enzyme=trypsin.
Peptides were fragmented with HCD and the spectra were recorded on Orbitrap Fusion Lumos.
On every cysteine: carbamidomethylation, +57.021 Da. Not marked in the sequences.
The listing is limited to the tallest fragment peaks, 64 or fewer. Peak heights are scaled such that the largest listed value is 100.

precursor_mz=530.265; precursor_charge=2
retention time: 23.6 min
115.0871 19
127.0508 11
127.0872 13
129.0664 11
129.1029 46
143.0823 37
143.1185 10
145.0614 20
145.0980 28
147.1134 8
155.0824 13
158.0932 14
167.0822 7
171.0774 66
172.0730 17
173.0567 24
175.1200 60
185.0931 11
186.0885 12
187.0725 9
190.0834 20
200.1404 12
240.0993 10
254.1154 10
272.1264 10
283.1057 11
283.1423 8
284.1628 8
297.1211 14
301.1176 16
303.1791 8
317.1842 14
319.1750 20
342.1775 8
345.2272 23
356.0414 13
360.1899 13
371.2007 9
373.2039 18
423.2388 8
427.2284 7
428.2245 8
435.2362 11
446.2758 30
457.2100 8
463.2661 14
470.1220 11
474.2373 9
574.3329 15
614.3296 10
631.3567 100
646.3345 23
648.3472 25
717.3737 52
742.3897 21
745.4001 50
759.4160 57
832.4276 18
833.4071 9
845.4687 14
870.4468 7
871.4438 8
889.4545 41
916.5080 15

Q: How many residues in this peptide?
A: It has 10 residues.

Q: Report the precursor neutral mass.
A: 1058.515 Da, found by subtracting 1.00728 from the m/z and multiplying the difference by 2.

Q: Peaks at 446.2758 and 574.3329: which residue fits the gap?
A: The match is glutamine (Q): gap 128.0571, residue mass 128.0586.

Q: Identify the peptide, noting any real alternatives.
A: DGQQGQTGLR (0.99)

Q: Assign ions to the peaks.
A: y6 = 631.3567, y1 = 175.1200, y7 = 759.4160, y4 = 446.2758, b2 = 173.0567, y3 = 345.2272, y7-NH3 = 742.3897, a2 = 145.0614, b3 = 301.1176, y5 = 574.3329, y1-NH3 = 158.0932, b3-H2O = 283.1057, y8-H2O++ = 435.2362, y6-NH3 = 614.3296, y8-NH3 = 870.4468